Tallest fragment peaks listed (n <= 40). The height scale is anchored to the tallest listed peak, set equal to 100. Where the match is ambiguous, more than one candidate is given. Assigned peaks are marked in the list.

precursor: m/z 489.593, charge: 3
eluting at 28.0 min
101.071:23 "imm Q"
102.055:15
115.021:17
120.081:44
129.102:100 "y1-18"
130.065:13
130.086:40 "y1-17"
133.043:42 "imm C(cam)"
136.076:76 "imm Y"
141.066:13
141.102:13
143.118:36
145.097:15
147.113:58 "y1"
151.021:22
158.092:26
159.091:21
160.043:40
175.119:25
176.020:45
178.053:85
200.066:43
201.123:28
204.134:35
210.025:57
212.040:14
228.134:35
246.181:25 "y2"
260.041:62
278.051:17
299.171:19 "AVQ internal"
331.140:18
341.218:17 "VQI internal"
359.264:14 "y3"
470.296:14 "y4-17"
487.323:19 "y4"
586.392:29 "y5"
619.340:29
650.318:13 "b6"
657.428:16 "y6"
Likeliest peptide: YKGSVDC[Carbamidomethyl]AVQIVK, probability 99%
Formula: C64H107N17O20S
Explained intensity: 40%
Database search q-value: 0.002
Order taken from the database: Y1-D6

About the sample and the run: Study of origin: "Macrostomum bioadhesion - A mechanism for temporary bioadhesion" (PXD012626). This one is from Macrostomum lignano. Sample conditions: strain: DV1; material: adhesive footprints. Digested with trypsin. Instrument: Q Exactive, HCD.